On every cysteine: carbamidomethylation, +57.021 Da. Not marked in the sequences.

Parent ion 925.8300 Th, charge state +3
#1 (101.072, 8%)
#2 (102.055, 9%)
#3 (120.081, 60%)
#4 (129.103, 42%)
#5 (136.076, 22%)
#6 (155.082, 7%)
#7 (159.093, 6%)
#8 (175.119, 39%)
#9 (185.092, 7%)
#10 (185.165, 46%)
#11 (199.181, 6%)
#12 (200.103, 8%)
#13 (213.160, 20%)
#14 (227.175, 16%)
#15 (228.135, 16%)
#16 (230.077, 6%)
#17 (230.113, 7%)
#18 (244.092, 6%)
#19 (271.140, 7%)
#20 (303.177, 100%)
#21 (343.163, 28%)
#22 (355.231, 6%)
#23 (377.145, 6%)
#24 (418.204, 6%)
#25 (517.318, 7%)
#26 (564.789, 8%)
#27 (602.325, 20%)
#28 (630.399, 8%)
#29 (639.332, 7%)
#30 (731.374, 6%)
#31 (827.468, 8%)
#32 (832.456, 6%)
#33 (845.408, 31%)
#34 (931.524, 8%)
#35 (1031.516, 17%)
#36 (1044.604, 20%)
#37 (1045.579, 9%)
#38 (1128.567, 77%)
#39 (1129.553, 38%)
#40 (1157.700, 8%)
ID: LVSDLKQFLILNDFPSVNEAIDQR selected as M+1
Match confidence: good, 90%
Chemical formula: C125H200N32O39 | Matched intensity: 75% | Bond coverage: 12 of 23 | Protein: Mediator of RNA polymerase II transcription subunit 22 (MED22, Q15528) | Species: Homo sapiens | Precursor neutral mass: 2774.468 Da (M+1 peak)
What each peak is:
#1 (101.072, 8%) <imm. Q>
#2 (102.055, 9%) <imm. E>
#3 (120.081, 60%) <imm. F>
#4 (129.103, 42%) <?>
#5 (136.076, 22%) <?>
#6 (155.082, 7%) <?>
#7 (159.093, 6%) <?>
#8 (175.119, 39%) <y1>
#9 (185.092, 7%) <int PS>
#10 (185.165, 46%) <a2>
#11 (199.181, 6%) <int LI-CO>
#12 (200.103, 8%) <?>
#13 (213.160, 20%) <b2>
#14 (227.175, 16%) <int LI>
#15 (228.135, 16%) <int LN>
#16 (230.077, 6%) <int ND>
#17 (230.113, 7%) <?>
#18 (244.092, 6%) <int NE>
#19 (271.140, 7%) <?>
#20 (303.177, 100%) <y2>
#21 (343.163, 28%) <int LND>
#22 (355.231, 6%) <?>
#23 (377.145, 6%) <int NDF>
#24 (418.204, 6%) <y3>
#25 (517.318, 7%) <?>
#26 (564.789, 8%) <y10^2>
#27 (602.325, 20%) <y5>
#28 (630.399, 8%) <?>
#29 (639.332, 7%) <?>
#30 (731.374, 6%) <y6>
#31 (827.468, 8%) <?>
#32 (832.456, 6%) <?>
#33 (845.408, 31%) <y7>
#34 (931.524, 8%) <b8>
#35 (1031.516, 17%) <y9>
#36 (1044.604, 20%) <b9>
#37 (1045.579, 9%) <?>
#38 (1128.567, 77%) <y10>
#39 (1129.553, 38%) <?>
#40 (1157.700, 8%) <b10>

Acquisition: Origin (species): Homo sapiens. Recorded for this sample: material: primary fibroblasts; treatment: untreated control; extract: nuclear protein fraction; method: LC-MS/MS Q Exactive, data-dependent, label-free. Cleavage enzyme: trypsin. Fragmentation method: HCD.